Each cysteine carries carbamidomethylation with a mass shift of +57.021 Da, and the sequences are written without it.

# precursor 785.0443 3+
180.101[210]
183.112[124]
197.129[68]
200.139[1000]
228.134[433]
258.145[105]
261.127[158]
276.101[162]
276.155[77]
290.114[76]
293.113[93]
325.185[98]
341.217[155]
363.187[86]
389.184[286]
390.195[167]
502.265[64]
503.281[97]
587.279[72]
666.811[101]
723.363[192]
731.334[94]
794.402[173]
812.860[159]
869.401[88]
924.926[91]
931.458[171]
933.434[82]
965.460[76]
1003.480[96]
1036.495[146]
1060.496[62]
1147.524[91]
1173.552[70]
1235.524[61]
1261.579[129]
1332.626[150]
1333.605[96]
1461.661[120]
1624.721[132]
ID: NILM(ox)QLYEANSEHAGYLNEK
Reliability: 99%
Mods: oxidation on M4; Calculated mass: 2352.1056 Da; Precursor error: +2.3 ppm; Bonds covered: 16 of 19; Protein's organism: Homo sapiens; Measured neutral mass: 2352.111 Da; Order not shown by the fragments: N1-I2, G15-Y16, E19-K20
Peak labels: 200.139 is a2, 228.134 is b2, 258.145 is y2-H2O, 261.127 is LM(ox) internal, 276.101 is M(ox)Q internal, 276.155 is y2, 293.113 is YE internal, 341.217 is b3, 389.184 is LM(ox)Q internal, 390.195 is y3, 502.265 is ILM(ox)Q internal, 503.281 is y4, 666.811 is y12++, 723.363 is y6, 731.334 is y13++, 794.402 is y7, 812.860 is y14++, 869.401 is y15++, 924.926 is y16-NH3++, 931.458 is y8, 933.434 is y16++, 1003.480 is b8-H2O, 1060.496 is y9, 1147.524 is y10, 1261.579 is y11, 1332.626 is y12, 1461.661 is y13, 1624.721 is y14

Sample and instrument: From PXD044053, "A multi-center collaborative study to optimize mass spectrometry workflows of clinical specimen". The sample originates from Homo sapiens. Digestion was done with trypsin. Fragmentation technique: HCD.